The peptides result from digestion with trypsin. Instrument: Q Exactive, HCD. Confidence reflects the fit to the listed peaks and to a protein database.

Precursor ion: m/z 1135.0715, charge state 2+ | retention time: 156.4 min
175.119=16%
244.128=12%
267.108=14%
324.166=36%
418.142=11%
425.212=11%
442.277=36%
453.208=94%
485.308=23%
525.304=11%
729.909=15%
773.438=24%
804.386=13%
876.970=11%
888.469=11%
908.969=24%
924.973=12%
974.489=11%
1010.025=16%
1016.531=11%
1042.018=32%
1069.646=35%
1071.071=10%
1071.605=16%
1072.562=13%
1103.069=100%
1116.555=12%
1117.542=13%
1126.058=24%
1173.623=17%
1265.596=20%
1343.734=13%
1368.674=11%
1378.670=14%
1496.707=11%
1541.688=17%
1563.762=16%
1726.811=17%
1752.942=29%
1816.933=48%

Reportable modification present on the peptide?
Yes, this peptide has oxidation on M6 and oxidation on M16.

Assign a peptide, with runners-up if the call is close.
1. SVHEPM(+15.99)QTGITAIDAM(+15.99)IPIGR [confident]

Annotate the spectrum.
175.12	y1
442.28	y4
773.44	y7
888.47	y8
1173.62	y11
1343.73	y13
1816.93	y17
908.97	y17(2+)
1042.02	y19(2+)
324.17	b3
453.21	b4
1496.71	b14
876.97	y17-64(2+)
1010.03	y19-64(2+)
425.21	a4
1103.07	precursor-64(2+)
1126.06	precursor-18(2+)
267.11	int HE

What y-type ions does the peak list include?
y1, y4, y7, y8, y11, y13, y17 and y19.

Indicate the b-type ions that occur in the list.
b3, b4 and b14.

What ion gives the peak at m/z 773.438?
The ion at m/z 773.438 is y7, corresponding to the last 7 residues (AMIPIGR), charge 1+.

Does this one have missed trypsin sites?
Missed sites: 0.